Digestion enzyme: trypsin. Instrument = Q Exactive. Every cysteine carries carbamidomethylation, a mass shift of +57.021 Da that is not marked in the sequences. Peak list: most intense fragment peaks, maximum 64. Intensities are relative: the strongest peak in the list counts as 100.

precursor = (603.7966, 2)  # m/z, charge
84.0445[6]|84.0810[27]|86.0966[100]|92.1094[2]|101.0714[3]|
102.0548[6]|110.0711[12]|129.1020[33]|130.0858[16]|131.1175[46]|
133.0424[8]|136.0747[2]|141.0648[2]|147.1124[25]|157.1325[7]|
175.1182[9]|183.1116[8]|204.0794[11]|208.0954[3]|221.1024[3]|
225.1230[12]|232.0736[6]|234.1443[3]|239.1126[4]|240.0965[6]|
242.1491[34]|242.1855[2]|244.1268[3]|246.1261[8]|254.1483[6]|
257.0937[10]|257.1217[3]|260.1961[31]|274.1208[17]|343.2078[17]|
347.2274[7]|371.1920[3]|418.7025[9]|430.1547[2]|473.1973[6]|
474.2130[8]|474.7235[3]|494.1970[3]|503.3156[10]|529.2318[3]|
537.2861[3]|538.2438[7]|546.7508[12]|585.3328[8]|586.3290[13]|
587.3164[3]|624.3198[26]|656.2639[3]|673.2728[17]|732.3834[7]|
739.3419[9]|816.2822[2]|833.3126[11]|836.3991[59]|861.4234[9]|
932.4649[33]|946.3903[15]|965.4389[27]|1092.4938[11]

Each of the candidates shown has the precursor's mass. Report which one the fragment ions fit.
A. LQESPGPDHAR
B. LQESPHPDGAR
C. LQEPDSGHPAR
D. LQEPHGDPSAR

Select C (LQEPDSGHPAR). Matched b and y ions per candidate: 6 for A, 6 for B, 10 for C and 7 for D.

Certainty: confident
Assigned peaks: 175.1182: y1, 343.2078: y3, 537.2861: y5, 624.3198: y6, 739.3419: y7, 836.3991: y8, 418.7025: y8^2+, 965.4389: y9, 242.1491: b2, 371.1920: b3, 538.2438: y10-H2O^2+, 225.1230: b2-NH3, 494.1970: PDSGH internal, 84.0445: immonium E-H2O, 86.0966: immonium L/I, 101.0714: immonium Q, 102.0548: immonium E, 110.0711: immonium H
Probably mixed in: ICAENDKDIK/2 at m/z 603.30, with 147.1124: y1, 260.1961: y2, 274.1208: b2, 503.3156: y4, 732.3834: y6, 861.4234: y7, 932.4649: y8, 946.3903: b8, 1092.4938: y9